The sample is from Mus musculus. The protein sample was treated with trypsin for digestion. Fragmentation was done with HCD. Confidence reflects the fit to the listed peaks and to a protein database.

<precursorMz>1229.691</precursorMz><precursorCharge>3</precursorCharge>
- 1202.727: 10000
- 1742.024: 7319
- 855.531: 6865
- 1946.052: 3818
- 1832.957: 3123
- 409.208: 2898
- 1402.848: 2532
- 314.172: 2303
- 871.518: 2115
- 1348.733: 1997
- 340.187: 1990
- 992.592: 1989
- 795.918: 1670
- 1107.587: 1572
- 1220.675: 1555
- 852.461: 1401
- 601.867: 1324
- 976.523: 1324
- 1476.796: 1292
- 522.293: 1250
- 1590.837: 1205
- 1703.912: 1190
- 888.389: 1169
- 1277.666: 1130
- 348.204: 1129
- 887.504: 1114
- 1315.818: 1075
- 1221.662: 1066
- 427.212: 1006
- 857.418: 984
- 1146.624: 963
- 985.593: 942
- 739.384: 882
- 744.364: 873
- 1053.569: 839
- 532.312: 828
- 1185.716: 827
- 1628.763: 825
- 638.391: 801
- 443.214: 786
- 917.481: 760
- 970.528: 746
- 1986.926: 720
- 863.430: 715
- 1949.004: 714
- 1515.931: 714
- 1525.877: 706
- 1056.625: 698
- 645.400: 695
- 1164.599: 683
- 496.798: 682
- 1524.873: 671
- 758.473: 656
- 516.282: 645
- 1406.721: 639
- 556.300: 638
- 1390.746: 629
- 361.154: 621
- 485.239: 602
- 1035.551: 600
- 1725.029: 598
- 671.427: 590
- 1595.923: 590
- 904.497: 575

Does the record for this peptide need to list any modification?
Nope.

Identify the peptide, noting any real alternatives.
IAELEMGLLHLQQNIEIPEISLPIHPIITNVAK
Conf.: 99%

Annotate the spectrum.
314.172 [b3], 340.187 [internal EIP], 348.204 [internal PIH], 443.214 [internal AELE], 485.239 [internal QNIE], 496.798 [y9^2], 532.312 [y5], 556.300 [b5], 601.867 [y11^2], 638.391 [internal PIITNV], 645.400 [y6], 671.427 [internal PIHPII], 744.364 [b7], 758.473 [y7], 795.918 [b14^2], 852.461 [b15^2], 855.531 [y8], 871.518 [y16^2], 970.528 [b9], 992.592 [y9], 1107.587 [b10], 1185.716 [y11-17], 1202.727 [y11], 1220.675 [b11], 1315.818 [y12], 1348.733 [b12], 1402.848 [y13], 1476.796 [b13], 1515.931 [y14], 1590.837 [b14], 1703.912 [b15], 1742.024 [y16], 1832.957 [b16], 1946.052 [b17]

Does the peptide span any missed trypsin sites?
No, none.

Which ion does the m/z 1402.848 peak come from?
At m/z 1402.848 the ion is y13, which denotes the last 13 residues (SLPIHPIITNVAK), charge 1+.

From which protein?
Cytoplasmic dynein 1 heavy chain 1 (Dync1h1, Q9JHU4), residues 184 to 216.

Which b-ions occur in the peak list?
b3, b5, b7, b9, b10, b11, b12, b13, b14, b15, b16 and b17.